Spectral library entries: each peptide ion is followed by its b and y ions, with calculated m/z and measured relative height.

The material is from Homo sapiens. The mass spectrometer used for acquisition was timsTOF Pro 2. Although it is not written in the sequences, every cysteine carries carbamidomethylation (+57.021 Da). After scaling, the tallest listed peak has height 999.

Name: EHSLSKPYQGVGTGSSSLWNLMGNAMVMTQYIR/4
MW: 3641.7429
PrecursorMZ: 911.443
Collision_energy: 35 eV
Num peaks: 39
288.20 530 y2
451.27 284 y3
467.22 123 b4
521.26 444 y8^2+
535.77 136 b9^2+
579.32 271 y4
613.80 579 y10^2+
613.81 136 b11^2+
642.32 654 y11^2+
642.32 999 b12^2+
680.37 567 y5
682.35 271 b6
707.84 592 y12^2+
764.87 136 b15^2+
779.40 123 b7
808.39 740 b16^2+
811.41 567 y6
908.45 542 b18^2+
910.48 617 y7
914.44 308 y15^2+
1001.49 555 b19^2+
1041.52 506 y8
1058.51 271 b20^2+
1070.53 284 b9
1112.56 148 y9
1115.05 518 b21^2+
1180.57 284 b22^2+
1209.07 444 y22^2+
1226.60 271 y10
1226.62 284 b11
1266.10 333 b24^2+
1283.62 814 y11
1283.64 185 b12
1301.62 345 b25^2+
1367.14 259 b26^2+
1414.66 296 y12
1416.68 123 b27^2+
1527.75 123 y13
1528.74 407 b15

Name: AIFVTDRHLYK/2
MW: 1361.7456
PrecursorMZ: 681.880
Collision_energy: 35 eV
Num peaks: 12
310.18 999 y2
332.20 245 b3
423.26 528 y3
532.31 434 b5
716.42 792 y5
831.45 377 y6
932.49 189 y7
940.50 867 b8
1031.56 490 y8
1053.58 226 b9
1178.63 189 y9
1216.65 189 b10

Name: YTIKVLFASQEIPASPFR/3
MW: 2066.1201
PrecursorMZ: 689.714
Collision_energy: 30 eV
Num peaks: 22
337.68 999 y6^2+
419.24 135 y3
468.78 325 b8^2+
506.27 300 y4
506.30 239 b4
512.30 129 b9^2+
576.33 208 b10^2+
577.31 392 y5
605.37 159 b5
640.85 337 b11^2+
674.36 638 y6
675.35 141 y12^2+
718.45 123 b6
787.45 67 y7
865.52 147 b7
916.49 202 y8
936.56 159 b8
1023.59 67 b9
1131.58 147 y10
1151.65 135 b10
1280.69 233 b11
1393.77 123 b12

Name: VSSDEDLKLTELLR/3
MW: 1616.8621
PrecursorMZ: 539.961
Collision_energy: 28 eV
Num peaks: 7
436.78 526 y7^2+
530.33 149 y4
615.36 999 y10^2+
631.38 716 y5
672.87 364 y11^2+
872.56 324 y7
1100.67 675 y9

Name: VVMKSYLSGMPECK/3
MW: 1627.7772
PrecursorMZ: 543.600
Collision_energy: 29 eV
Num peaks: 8
273.16 481 b5^2+
307.14 390 y2
354.69 335 b6^2+
436.19 158 y3
545.31 999 b5
586.26 140 y10^2+
708.37 396 b6
965.51 67 b9

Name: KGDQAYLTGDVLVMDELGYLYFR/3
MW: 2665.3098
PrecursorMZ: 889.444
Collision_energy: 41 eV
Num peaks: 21
322.19 579 y2
439.22 841 b8^2+
485.25 999 y3
525.25 358 b10^2+
574.78 579 b11^2+
598.33 242 y4
631.32 105 b12^2+
761.40 473 y5
776.39 757 b7
818.42 505 y6
866.93 242 y14^2+
931.50 294 y7
1049.49 337 b10
1060.55 252 y8
1119.56 242 y19^2+
1148.56 105 b11
1175.57 263 y9
1261.64 105 b12
1306.61 252 y10
1360.71 168 b13
1405.68 410 y11

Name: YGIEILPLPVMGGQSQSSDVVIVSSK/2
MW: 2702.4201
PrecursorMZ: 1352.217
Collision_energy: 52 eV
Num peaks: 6
420.25 274 y4
533.33 321 y5
576.30 999 b5
689.39 357 b6
899.52 333 b8
1226.69 369 b11

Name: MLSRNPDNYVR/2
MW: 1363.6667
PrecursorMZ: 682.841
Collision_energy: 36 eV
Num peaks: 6
551.29 999 y4
763.37 960 y6
814.39 764 b7
877.42 450 y7
1091.49 196 b9
1190.56 529 b10

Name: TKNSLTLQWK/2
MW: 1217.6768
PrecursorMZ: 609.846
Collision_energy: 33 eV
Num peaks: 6
344.19 656 b3
574.33 999 y4
758.44 298 b7
788.47 343 y6
875.50 164 y7
989.54 149 y8

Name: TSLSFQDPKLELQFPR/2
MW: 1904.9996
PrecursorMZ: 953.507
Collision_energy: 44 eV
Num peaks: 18
272.17 154 y2
389.20 983 b4
419.24 154 y3
547.30 400 y4
660.38 353 y5
664.33 522 b6
779.36 415 b7
789.43 369 y6
902.51 830 y7
1117.59 692 b10
1127.66 999 y9
1242.68 907 y10
1246.63 353 b11
1359.72 154 b12
1370.74 492 y11
1487.77 154 b13
1517.81 154 y12
1604.84 154 y13

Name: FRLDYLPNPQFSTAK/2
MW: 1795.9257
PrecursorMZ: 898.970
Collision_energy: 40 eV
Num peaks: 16
304.18 999 b2
319.20 204 y3
406.23 938 y4
532.29 285 b4
553.30 754 y5
695.35 530 b5
778.41 897 y7
808.44 856 b6
892.45 938 y8
989.51 510 y9
1019.53 449 b8
1102.59 204 y10
1244.64 224 b10
1265.65 469 y11
1391.71 285 b11
1579.79 204 b13

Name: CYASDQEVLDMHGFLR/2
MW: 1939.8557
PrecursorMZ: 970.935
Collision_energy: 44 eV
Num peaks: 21
324.10 566 b2
395.14 999 b3
435.27 255 y3
482.17 122 b4
492.29 977 y4
597.20 233 b5
629.35 599 y5
725.26 122 b6
760.39 300 y6
854.30 422 b7
875.42 799 y7
953.37 577 b8
988.50 455 y8
1087.57 655 y9
1216.61 122 y10
1344.67 233 y11
1449.58 111 b12
1459.70 133 y12
1546.73 233 y13
1617.77 144 y14
1653.67 233 b14

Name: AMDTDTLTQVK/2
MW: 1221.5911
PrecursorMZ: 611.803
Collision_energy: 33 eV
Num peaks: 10
203.08 779 b2
318.11 659 b3
374.24 110 y3
475.29 252 y4
588.37 285 y5
689.42 571 y6
748.32 472 b7
804.45 999 y7
905.49 263 y8
1020.52 659 y9